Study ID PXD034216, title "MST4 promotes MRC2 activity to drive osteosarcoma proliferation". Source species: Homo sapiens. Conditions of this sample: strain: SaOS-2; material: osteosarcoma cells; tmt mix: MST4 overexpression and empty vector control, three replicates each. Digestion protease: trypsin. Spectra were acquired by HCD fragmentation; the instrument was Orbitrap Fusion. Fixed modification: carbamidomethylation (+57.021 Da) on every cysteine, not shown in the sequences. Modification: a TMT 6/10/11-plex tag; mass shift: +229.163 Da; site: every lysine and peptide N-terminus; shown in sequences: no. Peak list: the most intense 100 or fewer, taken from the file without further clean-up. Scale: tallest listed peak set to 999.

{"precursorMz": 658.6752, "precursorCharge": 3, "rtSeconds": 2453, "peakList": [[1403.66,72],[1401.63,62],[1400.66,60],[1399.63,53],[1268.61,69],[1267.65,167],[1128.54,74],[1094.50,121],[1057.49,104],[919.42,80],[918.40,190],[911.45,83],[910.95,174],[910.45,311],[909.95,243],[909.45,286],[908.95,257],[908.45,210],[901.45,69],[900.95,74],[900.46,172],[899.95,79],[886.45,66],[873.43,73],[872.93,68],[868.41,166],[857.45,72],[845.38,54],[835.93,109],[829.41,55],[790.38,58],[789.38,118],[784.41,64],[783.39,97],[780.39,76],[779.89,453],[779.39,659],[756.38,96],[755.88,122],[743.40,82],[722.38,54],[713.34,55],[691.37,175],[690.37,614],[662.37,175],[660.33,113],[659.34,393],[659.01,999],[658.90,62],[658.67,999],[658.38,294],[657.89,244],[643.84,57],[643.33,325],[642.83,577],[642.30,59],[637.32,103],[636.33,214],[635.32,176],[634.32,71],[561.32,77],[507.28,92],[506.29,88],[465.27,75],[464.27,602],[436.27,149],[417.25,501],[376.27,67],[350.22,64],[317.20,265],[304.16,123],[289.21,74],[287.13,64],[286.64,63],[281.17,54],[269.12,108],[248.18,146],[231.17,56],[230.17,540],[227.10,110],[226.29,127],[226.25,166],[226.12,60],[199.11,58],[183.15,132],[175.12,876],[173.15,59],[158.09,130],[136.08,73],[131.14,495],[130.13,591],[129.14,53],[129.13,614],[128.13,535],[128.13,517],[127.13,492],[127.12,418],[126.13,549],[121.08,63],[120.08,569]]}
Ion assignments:
ion	m/z
y1 +R	175.12
y2 +E	304.16
y3 +L	417.25
y5 +QD	660.33
y6 +E	789.38
y10²⁺	642.83
y12²⁺ +PE	755.88
y13²⁺ +F	829.41
b1 +S	317.20
b2 +F	464.27
b3 +P	561.32
b4 +E	690.37
b11²⁺	779.39
b12²⁺ +L	835.93
b13²⁺ +E	900.46
y1-NH3	158.09
y2-NH3	287.13
y8-NH3	1057.49
y10-NH3²⁺	634.32
a1	289.21
a2	436.27
a4	662.37
parent³⁺	658.67
int(PE-CO)	199.11
int(PE)	227.10
int(PEPLRE)	722.38
imm(F)	120.08
intact tag	230.17
reporter	126.13
reporter	127.12
reporter	127.13
reporter	128.13
reporter	128.13
reporter	129.13
reporter	129.14
reporter	130.13
reporter	131.14
imm(F) M+1	121.08
intact tag M+1	231.17
b2 M+1	465.27
y10²⁺ M+1	643.33
parent³⁺ M+1	659.01
parent³⁺ M+2	659.34
b4 M+1	691.37
y12²⁺ M+1	756.38
b11²⁺ M+1	779.89
b11²⁺ M+2	780.39
y6 M+1	790.38
Sequence: SFPEPLREEQDLER, probability 99%
PTMs: only the fixed ones; Calculated mass: 1973.0057 Da; Observed mass: 1973.004 Da; Stretches of unproven order: P5-E8, Q10-D11